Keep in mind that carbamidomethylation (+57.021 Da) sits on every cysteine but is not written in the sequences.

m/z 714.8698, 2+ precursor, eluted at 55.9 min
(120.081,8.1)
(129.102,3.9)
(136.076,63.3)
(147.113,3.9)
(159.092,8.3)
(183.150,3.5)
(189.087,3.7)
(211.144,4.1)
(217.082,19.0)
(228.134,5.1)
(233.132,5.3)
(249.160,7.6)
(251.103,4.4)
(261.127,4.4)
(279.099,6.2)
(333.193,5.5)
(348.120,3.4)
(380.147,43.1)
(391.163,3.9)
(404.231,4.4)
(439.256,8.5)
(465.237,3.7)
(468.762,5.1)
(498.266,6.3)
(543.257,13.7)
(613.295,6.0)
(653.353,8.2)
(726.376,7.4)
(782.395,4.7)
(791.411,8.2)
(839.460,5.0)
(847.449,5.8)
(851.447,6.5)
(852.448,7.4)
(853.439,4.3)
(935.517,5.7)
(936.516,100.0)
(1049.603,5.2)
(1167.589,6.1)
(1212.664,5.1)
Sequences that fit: {"TDYIPLLDVDEK[+8.0142]": "99%"}
Molecular formula: C58[13C]6H101N11[15N]2O23; Calculated mass: 1427.7275 Da; Precursor mass error: -1.7 ppm; Explained intensity: 70%; Bonds covered: 7 of 11; Source protein: Microtubule-associated protein 4 (MAP4, P27816); Position in protein: 45-56; Organism: Homo sapiens; Observed mass: 1427.725 Da; Order not shown by the fragments: T1-D2, V9-K12
Explained peaks: y_4 = 498.27, y_5 = 613.30, y_6 = 726.38, y_7 = 839.46, y_8 = 936.52, y_8++ = 468.76, y_9 = 1049.60, y_10 = 1212.66, b_2 = 217.08, b_3 = 380.15, a_2 = 189.09, internal IP-CO = 183.15, internal IP = 211.14, internal DY-CO = 251.10, internal DY = 279.10, internal PLLD = 439.26, internal PLLDVD = 653.35, imm. Y = 136.08

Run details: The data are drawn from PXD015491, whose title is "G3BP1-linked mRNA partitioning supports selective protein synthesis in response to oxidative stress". The material is from Homo sapiens. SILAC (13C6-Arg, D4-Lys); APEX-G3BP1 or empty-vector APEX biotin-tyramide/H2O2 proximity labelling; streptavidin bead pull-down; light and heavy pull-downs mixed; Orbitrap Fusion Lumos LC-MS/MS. Digested with trypsin. MS/MS on Orbitrap Fusion Lumos, fragmentation by HCD.